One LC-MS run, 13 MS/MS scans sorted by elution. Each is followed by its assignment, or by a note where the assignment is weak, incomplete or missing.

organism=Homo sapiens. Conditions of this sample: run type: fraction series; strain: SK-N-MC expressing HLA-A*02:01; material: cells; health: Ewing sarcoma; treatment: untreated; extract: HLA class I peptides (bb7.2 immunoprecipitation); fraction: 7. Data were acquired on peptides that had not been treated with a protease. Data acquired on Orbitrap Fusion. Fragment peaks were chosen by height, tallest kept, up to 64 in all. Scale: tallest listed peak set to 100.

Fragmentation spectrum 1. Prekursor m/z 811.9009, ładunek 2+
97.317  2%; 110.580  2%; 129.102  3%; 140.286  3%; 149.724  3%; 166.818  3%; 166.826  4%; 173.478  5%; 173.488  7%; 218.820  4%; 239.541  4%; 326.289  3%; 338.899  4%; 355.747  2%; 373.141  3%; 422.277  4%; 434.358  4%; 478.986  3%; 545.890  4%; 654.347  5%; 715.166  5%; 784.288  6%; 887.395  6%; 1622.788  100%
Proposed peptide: no peptide assigned

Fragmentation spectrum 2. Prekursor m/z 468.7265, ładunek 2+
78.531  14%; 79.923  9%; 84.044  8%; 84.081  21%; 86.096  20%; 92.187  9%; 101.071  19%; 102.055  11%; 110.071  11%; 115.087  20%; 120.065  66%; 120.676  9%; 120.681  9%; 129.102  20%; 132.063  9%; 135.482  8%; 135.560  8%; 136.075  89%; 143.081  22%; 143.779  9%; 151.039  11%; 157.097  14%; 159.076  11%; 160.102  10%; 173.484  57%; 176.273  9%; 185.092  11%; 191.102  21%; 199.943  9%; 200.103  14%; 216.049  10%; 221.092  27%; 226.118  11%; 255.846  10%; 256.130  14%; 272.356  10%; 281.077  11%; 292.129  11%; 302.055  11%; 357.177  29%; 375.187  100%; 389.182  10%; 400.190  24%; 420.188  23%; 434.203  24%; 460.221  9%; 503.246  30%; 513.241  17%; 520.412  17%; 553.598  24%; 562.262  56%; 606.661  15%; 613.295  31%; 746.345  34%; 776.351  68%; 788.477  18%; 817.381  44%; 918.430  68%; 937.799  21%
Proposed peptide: AAYGAQPSAT [0.90]
PTMs: none
Taxon: Homo sapiens
Labelled peaks: 120.07 (y1 +T) | 191.10 (y2 +A) | 375.19 (y4 +PS) | 503.25 (y5 +Q) | 143.08 (b2 +AA) | 434.20 (b5 +YGA) | 562.26 (b6 +Q) | 746.35 (b8 +PS) | 817.38 (b9 +A) | 102.06 (y1-18) | 357.18 (y4-18) | 613.30 (y7-18) | 776.35 (y8-18) | 115.09 (a2) | 157.10 (internal PS-28) | 159.08 (internal SA) | 185.09 (internal PS) | 200.10 (internal AQ) | 221.09 (internal YG) | 226.12 (internal QP) | 256.13 (internal PSA) | 292.13 (internal AYG) | 420.19 (internal YGAQ) | 84.04 (imm(Q-17)) | 101.07 (imm(Q)) | 136.08 (imm(Y))

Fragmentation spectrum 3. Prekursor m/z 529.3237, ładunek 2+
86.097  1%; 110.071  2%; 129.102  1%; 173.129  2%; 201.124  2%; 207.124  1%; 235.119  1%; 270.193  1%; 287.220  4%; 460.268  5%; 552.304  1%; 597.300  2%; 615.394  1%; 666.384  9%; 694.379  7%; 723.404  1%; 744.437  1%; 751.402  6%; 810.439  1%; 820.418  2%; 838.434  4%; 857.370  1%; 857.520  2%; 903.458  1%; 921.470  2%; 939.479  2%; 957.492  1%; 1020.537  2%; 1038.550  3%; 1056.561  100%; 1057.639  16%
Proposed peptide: not identified

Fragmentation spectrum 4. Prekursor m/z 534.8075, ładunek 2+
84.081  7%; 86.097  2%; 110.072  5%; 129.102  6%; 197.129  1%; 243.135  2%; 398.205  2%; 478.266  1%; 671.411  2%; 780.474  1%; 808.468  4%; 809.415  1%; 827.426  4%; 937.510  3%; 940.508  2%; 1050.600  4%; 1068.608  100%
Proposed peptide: KLSTQIHEL [0.98]
PTMs: none
Taxon: Homo sapiens
Labelled peaks: 398.21 (y3 +HEL) | 827.43 (y7) | 940.51 (y8 +L) | 671.41 (b6) | 808.47 (b7 +H) | 937.51 (b8 +E) | 243.14 (y2-18) | 809.42 (y7-18) | 780.47 (a7) | 1068.61 (prec) | 84.08 (imm(K-17)) | 86.10 (imm(L/I)) | 110.07 (imm(H))

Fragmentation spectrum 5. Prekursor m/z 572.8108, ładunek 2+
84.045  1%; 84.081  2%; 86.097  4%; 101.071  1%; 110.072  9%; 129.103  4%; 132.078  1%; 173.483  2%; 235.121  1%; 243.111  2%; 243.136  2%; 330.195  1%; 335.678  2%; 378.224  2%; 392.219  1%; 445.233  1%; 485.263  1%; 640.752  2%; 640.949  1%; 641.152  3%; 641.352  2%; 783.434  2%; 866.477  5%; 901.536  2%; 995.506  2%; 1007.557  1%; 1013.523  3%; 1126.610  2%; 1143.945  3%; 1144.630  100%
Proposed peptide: HPIHQGITEL [0.98]
PTMs: none
Taxon: Homo sapiens
Labelled peaks: 1007.56 (y9) | 235.12 (b2 +HP) | 485.26 (b4 +IH) | 335.68 (b6(2+) +QG) | 783.43 (b7 +I) | 392.22 (b7(2+)) | 1013.52 (b9 +TE) | 243.14 (y2-18) | 330.20 (b3-18) | 866.48 (b8-18) | 995.51 (b9-18) | 84.05 (imm(E-18)) | 86.10 (imm(L/I)) | 101.07 (imm(Q)) | 110.07 (imm(H))

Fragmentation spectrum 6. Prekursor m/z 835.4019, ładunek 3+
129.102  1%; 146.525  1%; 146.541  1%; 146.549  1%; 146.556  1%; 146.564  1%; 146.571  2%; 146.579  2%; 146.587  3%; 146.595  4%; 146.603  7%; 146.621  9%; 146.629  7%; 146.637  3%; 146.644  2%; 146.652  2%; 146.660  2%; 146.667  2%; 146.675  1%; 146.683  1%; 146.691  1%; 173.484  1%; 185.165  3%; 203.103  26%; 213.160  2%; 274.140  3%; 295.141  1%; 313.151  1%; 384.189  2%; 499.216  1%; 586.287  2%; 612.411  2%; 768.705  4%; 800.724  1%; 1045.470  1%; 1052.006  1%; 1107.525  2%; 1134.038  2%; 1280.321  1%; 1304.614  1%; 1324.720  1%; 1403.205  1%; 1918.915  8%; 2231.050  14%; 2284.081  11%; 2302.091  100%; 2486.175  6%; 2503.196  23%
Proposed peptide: VLLGKTPSTM[Oxidation]ENDSSNLDPSQAPS [0.90]
PTMs: oxidation on M10
Taxon: Homo sapiens
Labelled peaks: 203.10 (y2 +PS) | 274.14 (y3 +A) | 586.29 (y6 +PSQ) | 213.16 (b2 +VL) | 612.41 (b6) | 1918.92 (b18) | 1052.01 (b20(2+) +PS) | 2231.05 (b21 +Q) | 2302.09 (b22 +A) | 384.19 (y4-18) | 1107.53 (b21-17(2+)) | 2284.08 (b22-18) | 185.17 (a2) | 295.14 (internal PSQ-18) | 313.15 (internal PSQ)

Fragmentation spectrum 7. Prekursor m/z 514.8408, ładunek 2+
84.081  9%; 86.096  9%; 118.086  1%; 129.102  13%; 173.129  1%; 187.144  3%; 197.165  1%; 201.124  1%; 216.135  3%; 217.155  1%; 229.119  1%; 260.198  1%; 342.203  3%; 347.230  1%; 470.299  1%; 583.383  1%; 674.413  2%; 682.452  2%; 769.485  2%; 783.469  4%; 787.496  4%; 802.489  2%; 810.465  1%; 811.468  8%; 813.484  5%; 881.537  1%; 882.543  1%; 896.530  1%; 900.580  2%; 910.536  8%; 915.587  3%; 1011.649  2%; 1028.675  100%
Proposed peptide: LKLLDVSKI [0.90]
PTMs: none
Taxon: Homo sapiens
Labelled peaks: 260.20 (y2 +KI) | 347.23 (y3 +S) | 674.41 (y6 +LDV) | 787.50 (y7 +L) | 915.59 (y8 +K) | 583.38 (b5) | 682.45 (b6 +V) | 769.49 (b7 +S) | 1028.68 (prec) | 84.08 (imm(K-17)) | 86.10 (imm(L/I))

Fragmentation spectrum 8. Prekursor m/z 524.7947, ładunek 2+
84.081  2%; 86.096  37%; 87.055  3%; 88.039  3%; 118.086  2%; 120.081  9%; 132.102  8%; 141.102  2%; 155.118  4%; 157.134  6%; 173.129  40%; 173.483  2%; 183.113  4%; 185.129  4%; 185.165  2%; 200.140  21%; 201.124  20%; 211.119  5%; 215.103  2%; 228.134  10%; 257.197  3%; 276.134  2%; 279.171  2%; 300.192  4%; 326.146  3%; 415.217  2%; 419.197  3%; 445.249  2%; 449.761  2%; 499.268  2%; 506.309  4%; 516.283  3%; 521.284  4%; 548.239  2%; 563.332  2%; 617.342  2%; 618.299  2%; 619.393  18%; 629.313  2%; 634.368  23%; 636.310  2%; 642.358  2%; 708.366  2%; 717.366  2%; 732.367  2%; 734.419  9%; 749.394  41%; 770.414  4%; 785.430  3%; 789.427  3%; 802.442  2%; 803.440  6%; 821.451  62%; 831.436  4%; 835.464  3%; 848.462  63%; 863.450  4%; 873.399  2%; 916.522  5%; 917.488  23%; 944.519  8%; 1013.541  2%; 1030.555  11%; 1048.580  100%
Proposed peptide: SLVDARFQL [0.99]
PTMs: none
Taxon: Homo sapiens
Labelled peaks: 132.10 (y1 +L) | 563.33 (y4 +RFQ) | 634.37 (y5 +A) | 749.39 (y6 +D) | 848.46 (y7 +V) | 201.12 (b2 +SL) | 300.19 (b3 +V) | 415.22 (b4 +D) | 642.36 (b6 +AR) | 789.43 (b7 +F) | 917.49 (b8 +Q) | 617.34 (y5-17) | 732.37 (y6-17) | 831.44 (y7-17) | 944.52 (y8-17) | 183.11 (b2-18) | 173.13 (a2) | 516.28 (prec-17(2+)) | 1048.58 (prec) | 215.10 (internal VD) | 276.13 (internal FQ) | 86.10 (imm(L/I)) | 88.04 (imm(D)) | 120.08 (imm(F))

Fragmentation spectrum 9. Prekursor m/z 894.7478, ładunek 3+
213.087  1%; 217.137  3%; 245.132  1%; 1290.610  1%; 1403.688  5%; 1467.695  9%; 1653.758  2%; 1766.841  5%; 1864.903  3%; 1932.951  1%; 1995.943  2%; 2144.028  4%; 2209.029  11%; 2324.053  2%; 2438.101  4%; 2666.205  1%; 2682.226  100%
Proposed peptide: MLNDPDMVLADPATEDTFRM[Oxidation]DRL [0.90]
PTMs: oxidation on M20
Taxon: Homo sapiens
Labelled peaks: 1467.70 (y12) | 1653.76 (y14 +AD) | 1766.84 (y15 +L) | 2209.03 (y19) | 2324.05 (y20 +D) | 2438.10 (y21 +N) | 245.13 (b2 +ML) | 1403.69 (y12-64) | 1932.95 (y17-64) | 217.14 (a2) | 2682.23 (prec)

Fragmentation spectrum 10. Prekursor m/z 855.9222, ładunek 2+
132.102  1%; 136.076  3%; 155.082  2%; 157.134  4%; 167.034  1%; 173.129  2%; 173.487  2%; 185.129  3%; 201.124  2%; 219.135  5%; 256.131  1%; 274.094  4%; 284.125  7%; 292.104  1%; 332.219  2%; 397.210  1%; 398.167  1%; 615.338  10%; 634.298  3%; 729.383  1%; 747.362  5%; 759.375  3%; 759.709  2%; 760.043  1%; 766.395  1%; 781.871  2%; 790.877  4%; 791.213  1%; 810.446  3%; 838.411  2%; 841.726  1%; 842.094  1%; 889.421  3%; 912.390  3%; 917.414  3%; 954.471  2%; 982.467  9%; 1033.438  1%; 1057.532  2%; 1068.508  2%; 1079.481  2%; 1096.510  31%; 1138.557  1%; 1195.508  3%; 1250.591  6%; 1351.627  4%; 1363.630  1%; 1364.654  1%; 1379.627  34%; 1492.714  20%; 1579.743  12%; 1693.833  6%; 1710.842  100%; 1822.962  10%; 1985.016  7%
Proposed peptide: ALYDFRSENPGEISL [0.99]
PTMs: none
Taxon: Homo sapiens
Labelled peaks: 132.10 (y1 +L) | 219.14 (y2 +S) | 332.22 (y3 +I) | 615.34 (y6 +PGE) | 729.38 (y7 +N) | 185.13 (b2 +AL) | 766.40 (b6) | 982.47 (b8 +SE) | 1096.51 (b9 +N) | 1250.59 (b11 +PG) | 1379.63 (b12 +E) | 1492.71 (b13 +I) | 1579.74 (b14 +S) | 201.12 (y2-18) | 1079.48 (b9-17) | 157.13 (a2) | 954.47 (a8) | 1351.63 (a12) | 1710.84 (prec) | 155.08 (internal PG) | 284.13 (internal PGE) | 397.21 (internal PGEI) | 398.17 (internal ENPG) | 136.08 (imm(Y))

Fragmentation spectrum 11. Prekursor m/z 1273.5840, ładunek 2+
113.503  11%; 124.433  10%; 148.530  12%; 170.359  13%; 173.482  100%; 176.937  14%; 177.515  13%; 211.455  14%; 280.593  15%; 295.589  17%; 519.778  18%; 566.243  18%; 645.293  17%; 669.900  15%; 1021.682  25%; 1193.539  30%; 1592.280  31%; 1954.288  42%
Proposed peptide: unassigned

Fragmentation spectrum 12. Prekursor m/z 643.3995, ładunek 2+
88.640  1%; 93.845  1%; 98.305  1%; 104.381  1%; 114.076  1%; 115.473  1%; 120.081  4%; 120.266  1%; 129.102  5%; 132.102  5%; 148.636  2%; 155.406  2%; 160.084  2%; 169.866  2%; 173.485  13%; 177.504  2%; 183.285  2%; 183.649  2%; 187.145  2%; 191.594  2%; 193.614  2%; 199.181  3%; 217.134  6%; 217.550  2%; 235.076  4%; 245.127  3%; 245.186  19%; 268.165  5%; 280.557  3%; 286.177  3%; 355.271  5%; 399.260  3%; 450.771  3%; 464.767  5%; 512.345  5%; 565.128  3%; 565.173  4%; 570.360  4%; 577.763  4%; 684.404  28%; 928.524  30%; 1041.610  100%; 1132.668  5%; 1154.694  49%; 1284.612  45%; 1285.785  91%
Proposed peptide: KLLSQNPFILL [0.98]
PTMs: none
Taxon: Homo sapiens
Labelled peaks: 132.10 (y1 +L) | 245.19 (y2 +L) | 355.27 (b3 +KLL) | 570.36 (b5 +SQ) | 684.40 (b6 +N) | 928.52 (b8 +PF) | 464.77 (b8(2+)) | 1041.61 (b9 +I) | 1154.69 (b10 +L) | 1285.79 (prec) | 217.13 (internal PF-28) | 245.13 (internal PF) | 120.08 (imm(F))

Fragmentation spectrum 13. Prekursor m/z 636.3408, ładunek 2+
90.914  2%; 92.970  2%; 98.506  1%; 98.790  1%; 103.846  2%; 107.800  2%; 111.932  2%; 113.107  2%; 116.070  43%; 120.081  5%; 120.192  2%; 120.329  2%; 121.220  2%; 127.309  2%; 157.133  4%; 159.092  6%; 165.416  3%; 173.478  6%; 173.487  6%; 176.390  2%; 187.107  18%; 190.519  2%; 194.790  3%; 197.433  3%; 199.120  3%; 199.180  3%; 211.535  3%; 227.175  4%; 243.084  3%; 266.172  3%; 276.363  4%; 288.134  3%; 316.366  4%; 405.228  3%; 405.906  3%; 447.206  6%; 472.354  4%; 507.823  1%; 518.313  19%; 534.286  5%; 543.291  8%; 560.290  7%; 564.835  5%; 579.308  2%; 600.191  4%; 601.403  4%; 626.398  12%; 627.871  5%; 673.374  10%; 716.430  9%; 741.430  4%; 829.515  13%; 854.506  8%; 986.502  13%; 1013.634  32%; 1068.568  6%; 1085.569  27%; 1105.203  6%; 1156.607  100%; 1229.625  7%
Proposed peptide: LLWM[Oxidation]LPDTVAP [0.95]
PTMs: oxidation on M4
Taxon: Homo sapiens
Labelled peaks: 116.07 (y1 +P) | 187.11 (y2 +A) | 227.18 (b2 +LL) | 560.29 (b4 +WM[Oxidation]) | 673.37 (b5 +L) | 986.50 (b8 +PDT) | 1085.57 (b9 +V) | 1156.61 (b10 +A) | 199.18 (a2) | 447.21 (internal LWM[Oxidation]) | 159.09 (imm(W))